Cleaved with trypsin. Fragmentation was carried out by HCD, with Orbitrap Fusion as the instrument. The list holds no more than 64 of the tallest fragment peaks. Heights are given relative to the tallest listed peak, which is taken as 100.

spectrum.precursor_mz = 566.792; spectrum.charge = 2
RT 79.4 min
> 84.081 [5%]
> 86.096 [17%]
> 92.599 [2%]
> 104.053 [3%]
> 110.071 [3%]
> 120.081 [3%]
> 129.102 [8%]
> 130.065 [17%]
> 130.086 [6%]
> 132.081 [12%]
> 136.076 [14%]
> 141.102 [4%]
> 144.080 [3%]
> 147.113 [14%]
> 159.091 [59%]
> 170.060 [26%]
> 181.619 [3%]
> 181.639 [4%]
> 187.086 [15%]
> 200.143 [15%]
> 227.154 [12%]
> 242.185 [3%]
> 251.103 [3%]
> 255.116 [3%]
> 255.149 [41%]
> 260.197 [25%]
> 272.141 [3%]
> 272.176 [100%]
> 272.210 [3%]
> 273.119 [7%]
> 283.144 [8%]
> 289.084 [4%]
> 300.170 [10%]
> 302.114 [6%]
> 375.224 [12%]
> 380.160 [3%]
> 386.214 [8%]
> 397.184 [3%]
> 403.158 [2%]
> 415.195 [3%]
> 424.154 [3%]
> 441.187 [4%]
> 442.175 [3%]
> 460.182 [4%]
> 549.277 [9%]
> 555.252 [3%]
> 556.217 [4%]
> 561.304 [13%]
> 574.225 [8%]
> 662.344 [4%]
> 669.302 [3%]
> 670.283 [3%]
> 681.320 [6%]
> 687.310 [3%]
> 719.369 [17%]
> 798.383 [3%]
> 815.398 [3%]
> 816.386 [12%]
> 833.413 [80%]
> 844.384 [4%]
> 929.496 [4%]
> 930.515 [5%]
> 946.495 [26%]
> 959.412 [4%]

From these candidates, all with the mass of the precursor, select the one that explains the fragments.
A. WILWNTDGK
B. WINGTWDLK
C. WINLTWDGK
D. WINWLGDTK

B
b and y ion matches: 4 for A, 9 for B, 5 for C and 5 for D.

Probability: 0.99
Fragment annotation:
147.113 y1
260.197 y2
375.224 y3
561.304 y4
662.344 y5
719.369 y6
833.413 y7
946.495 y8
300.170 b2
129.102 y1-H2O
130.086 y1-NH3
242.185 y2-H2O
815.398 y7-H2O
816.386 y7-NH3
397.184 b3-NH3
555.252 b5-NH3
272.176 a2
386.214 a3
273.119 internal NGT
302.114 internal WD
403.158 internal TWD
415.195 internal WDL
460.182 internal GTWD
84.081 Imm-K-NH3
86.096 Imm-L/I
159.091 Imm-W